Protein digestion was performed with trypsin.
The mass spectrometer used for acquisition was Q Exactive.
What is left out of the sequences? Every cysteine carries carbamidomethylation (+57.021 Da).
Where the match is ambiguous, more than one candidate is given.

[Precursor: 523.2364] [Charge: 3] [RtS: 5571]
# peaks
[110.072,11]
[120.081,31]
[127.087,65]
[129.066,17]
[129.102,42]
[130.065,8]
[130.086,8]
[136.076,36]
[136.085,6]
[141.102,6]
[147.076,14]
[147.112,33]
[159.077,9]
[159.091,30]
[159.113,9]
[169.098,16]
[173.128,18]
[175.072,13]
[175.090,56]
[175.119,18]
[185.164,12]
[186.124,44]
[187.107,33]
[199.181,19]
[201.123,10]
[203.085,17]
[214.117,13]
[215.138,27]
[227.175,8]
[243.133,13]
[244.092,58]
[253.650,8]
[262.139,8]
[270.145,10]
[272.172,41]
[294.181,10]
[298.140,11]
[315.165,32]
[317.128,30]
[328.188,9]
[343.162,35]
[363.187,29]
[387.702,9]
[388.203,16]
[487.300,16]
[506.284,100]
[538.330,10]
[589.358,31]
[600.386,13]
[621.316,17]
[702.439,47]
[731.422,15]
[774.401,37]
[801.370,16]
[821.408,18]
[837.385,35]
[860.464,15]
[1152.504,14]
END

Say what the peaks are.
[(175.119, "y1 +R"), (272.172, "y2 +P"), (506.284, "y4 +PH"), (621.316, "y5 +D"), (837.385, "y7 +TD"), (1152.504, "y9 +EW"), (203.085, "b2 +AM"), (317.128, "b3 +N"), (175.090, "a2"), (343.162, "int(NVE)"), (110.072, "imm(H)"), (159.091, "imm(W)")]

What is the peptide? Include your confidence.
- AMNVEWTDDPHPR (99%)

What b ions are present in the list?
b2 and b3.

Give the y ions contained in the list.
y1, y2, y4, y5, y7 and y9.

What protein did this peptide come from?
Multifunctional fusion protein (rbcS, A0T0E2, Phaeodactylum tricornutum), residues 32 to 44; it is shared, with other genes numbering 3.